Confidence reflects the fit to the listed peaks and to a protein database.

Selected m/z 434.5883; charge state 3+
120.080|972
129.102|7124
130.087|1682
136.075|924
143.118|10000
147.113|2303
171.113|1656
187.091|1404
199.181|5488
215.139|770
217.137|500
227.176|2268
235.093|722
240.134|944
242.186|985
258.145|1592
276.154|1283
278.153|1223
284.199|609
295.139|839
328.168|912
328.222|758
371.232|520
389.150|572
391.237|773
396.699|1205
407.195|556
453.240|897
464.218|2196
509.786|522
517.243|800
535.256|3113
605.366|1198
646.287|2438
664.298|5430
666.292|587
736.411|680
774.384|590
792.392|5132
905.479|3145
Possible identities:
1. GLLLLKEAGMEK 0.99
Mods: none | Formula: C58H104N14O17S | Calculated monoisotopic mass: 1300.7425 Da | Mass error: +0.5 ppm | Cleavages seen: 10 of 11 | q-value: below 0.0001 | Source protein: S-adenosylmethionine-dependent nucleotide dehydratase RSAD2 (RSAD2, Q8WXG1) | Residues: 108-119 | Species: Homo sapiens | Precursor neutral mass: 1300.743 Da | Residues whose order the peaks leave open: G1-L2
Peak identities: 147.113 y1 | 276.154 y2 | 407.195 y3 | 464.218 y4 | 535.256 y5 | 664.298 y6 | 792.392 y7 | 396.699 y7²⁺ | 905.479 y8 | 453.240 y8²⁺ | 509.786 y9²⁺ | 171.113 b2 | 284.199 b3 | 129.102 y1-H2O | 130.087 y1-NH3 | 258.145 y2-H2O | 517.243 y5-H2O | 646.287 y6-H2O | 774.384 y7-H2O | 143.118 a2 | 199.181 int(LL-CO) | 227.176 int(LL) | 242.186 int(LK) | 371.232 int(LKE) | 389.150 int(EAGM)

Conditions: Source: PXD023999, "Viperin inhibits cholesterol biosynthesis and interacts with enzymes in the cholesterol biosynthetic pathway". The specimen is from Homo sapiens. Conditions of this sample: strain: HEK293T; material: cells; genotype: 3x-FLAG-viperin overexpression; treatment: anti-FLAG pull-down; extract: anti-FLAG immunoprecipitation. Protein digestion was performed with trypsin. Recorded with HCD fragmentation (instrument: Orbitrap Fusion).